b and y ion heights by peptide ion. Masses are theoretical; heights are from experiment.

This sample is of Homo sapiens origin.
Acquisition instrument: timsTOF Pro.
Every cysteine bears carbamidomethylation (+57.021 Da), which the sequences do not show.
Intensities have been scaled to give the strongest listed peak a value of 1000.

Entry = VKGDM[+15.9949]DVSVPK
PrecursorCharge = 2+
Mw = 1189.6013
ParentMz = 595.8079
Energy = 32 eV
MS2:
963.445 | 1000 [y9]
947.450 | 764 [b9]
906.424 | 464 [y8]
791.397 | 309 [y7]
761.350 | 482 [b7]
662.281 | 891 [b6]
529.334 | 636 [y5]
343.234 | 709 [y3]

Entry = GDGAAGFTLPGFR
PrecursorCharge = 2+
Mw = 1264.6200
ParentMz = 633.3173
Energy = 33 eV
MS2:
1036.557 | 1000 [y10]
965.520 | 596 [y9]
894.483 | 426 [y8]
837.462 | 219 [y7]
790.373 | 246 [b9]
690.393 | 262 [y6]
589.346 | 530 [y5]
476.262 | 410 [y4]
379.209 | 514 [y3]
372.151 | 257 [b5]
230.077 | 574 [b3]

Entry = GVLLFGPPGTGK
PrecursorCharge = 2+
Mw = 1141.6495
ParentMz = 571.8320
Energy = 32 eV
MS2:
986.567 | 233 [y10]
873.483 | 327 [y9]
760.399 | 868 [y8]
613.330 | 156 [y7]
587.355 | 179 [b6]
556.309 | 1000 [y6]
530.334 | 187 [b5]
459.256 | 226 [y5]
383.265 | 442 [b4]
362.203 | 119 [y4]
305.182 | 191 [y3]
270.181 | 265 [b3]

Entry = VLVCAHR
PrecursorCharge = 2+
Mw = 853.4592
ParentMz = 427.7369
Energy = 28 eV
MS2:
755.398 | 773 [y6]
642.314 | 1000 [y5]
543.246 | 869 [y4]
383.215 | 438 [y3]
312.178 | 330 [y2]
213.160 | 239 [b2]

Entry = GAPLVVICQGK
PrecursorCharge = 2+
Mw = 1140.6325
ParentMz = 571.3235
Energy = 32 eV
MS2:
1013.581 | 260 [y9]
995.534 | 458 [b10]
916.528 | 188 [y8]
803.444 | 602 [y7]
704.376 | 1000 [y6]
605.308 | 321 [y5]
492.223 | 354 [y4]
438.271 | 762 [b5]
339.203 | 470 [b4]
332.193 | 481 [y3]

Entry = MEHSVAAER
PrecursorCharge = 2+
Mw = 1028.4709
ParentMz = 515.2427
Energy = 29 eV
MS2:
898.438 | 924 [y8]
769.395 | 644 [y7]
632.336 | 705 [y6]
545.304 | 599 [y5]
485.181 | 591 [b4]
446.236 | 826 [y4]
398.149 | 1000 [b3]
375.199 | 879 [y3]

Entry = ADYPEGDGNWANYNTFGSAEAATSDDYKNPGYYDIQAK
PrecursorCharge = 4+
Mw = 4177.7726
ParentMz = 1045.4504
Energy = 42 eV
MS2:
1296.658 | 210 [y11]
1256.069 | 623 [y23++]
1182.535 | 671 [y22++]
1176.459 | 192 [b11]
1154.024 | 228 [y21++]
1110.508 | 916 [y20++]
1074.990 | 605 [y19++]
957.468 | 503 [y8]
939.431 | 1000 [y16++]
919.343 | 712 [b9]
900.446 | 258 [y7]
888.907 | 665 [y15++]
748.278 | 234 [b7]
737.383 | 126 [y6]
633.251 | 683 [b6]
576.230 | 820 [b5]
574.320 | 335 [y5]
459.293 | 323 [y4]
350.135 | 856 [b3]
346.208 | 305 [y3]

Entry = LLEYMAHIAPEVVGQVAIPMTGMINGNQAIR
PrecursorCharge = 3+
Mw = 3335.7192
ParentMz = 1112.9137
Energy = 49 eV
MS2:
1402.693 | 1000 [y13]
1174.600 | 409 [y11]
1042.539 | 647 [b9]
911.482 | 647 [b17++]
826.429 | 867 [b15++]
772.406 | 647 [y7]
762.400 | 962 [b14++]
758.392 | 619 [y14++]
701.850 | 895 [y13++]
658.363 | 762 [y6]
601.342 | 514 [y5]